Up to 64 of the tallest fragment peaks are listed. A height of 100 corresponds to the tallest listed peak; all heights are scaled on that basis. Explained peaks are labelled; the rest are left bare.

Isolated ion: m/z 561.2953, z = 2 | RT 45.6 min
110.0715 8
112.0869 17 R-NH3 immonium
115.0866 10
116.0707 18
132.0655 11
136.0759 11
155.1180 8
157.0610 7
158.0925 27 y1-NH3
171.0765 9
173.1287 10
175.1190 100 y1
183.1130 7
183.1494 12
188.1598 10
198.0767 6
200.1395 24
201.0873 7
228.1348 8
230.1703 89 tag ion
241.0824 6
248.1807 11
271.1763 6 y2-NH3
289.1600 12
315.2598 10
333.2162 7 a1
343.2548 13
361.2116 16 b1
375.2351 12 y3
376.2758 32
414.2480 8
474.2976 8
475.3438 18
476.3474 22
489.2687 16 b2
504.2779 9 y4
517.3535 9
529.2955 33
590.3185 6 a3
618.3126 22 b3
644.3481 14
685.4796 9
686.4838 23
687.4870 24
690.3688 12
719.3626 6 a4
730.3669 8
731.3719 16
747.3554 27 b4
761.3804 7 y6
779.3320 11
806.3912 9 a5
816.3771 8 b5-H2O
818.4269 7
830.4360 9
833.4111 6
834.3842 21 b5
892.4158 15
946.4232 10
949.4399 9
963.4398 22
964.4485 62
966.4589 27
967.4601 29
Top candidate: [TMT6plex]-MQEESLR
Estimated confidence: almost certain
Next best: none close
PTMs: a TMT 6/10/11-plex tag on the N-terminus
Theoretical neutral mass: 1120.5749 Da
Mass error: +1.0 ppm
Bonds covered: 6 of 6

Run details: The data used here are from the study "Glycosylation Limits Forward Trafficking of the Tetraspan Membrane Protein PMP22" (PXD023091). The analysed material came from Homo sapiens. Recorded for this sample: strain: HEK293; material: cell lysate; treatment: anti-myc co-immunoprecipitation (PMP22 bait); extract: anti-myc immunoprecipitate; method: TMT 6-plex, MudPIT LC-MS/MS. Digestion of the proteins employed trypsin. How were the ions fragmented? By HCD.